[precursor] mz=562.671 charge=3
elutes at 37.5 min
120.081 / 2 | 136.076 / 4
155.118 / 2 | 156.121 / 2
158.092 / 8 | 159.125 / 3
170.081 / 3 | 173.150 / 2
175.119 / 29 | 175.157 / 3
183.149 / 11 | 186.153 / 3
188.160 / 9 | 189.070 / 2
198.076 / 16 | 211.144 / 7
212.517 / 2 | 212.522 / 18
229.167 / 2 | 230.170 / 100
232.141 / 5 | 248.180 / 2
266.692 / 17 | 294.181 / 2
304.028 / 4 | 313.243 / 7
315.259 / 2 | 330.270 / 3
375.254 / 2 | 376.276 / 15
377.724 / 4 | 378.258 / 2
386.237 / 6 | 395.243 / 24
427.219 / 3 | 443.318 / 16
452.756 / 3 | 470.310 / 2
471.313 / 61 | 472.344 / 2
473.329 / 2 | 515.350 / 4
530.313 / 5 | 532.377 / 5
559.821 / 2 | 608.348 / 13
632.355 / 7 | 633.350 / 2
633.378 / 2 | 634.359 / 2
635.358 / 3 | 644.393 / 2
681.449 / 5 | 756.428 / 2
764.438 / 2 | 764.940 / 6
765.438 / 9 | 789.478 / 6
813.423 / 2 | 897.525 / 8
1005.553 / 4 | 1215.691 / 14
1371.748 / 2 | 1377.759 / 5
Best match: (ac)-AK(tmt)PLTDQEK(tmt)R - confident, 99%
PTMs: acetylation on the N-terminus, a TMT 6/10/11-plex tag on K2 and a TMT 6/10/11-plex tag on K9; Chemical formula: C68[13C]8H130N18[15N]2O22; Calculated mass: 1684.9878 Da; Matched intensity: 67%; Bonds covered: 7 of 9; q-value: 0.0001; Protein: Glycogen phosphorylase, liver form (Pygl, Q9ET01); Species: Mus musculus; Neutral mass: 1684.991 Da; Order not shown by the fragments: A1-K2, Q7-E8
Assigned peaks: y1 = 175.12, y2 = 532.38, y2^2 = 266.69, y4 = 789.48, y4^2 = 395.24, y5^2 = 452.76, y6 = 1005.55, y7^2 = 559.82, y8 = 1215.69, y8^2 = 608.35, b2 = 471.31, b4 = 681.45, b6 = 897.53, y1-NH3 = 158.09, y2-NH3 = 515.35, y3-NH3 = 644.39, y4-H2O^2 = 386.24, a2 = 443.32, internal PL-CO = 183.15, internal PL = 211.14, internal PLTD = 427.22, whole tag = 230.17

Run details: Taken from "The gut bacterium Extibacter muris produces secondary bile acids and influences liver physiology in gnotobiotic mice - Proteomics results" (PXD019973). Organism: Mus musculus. The sample: material: liver. Protein digestion was performed with trypsin. The instrument used was Q Exactive HF.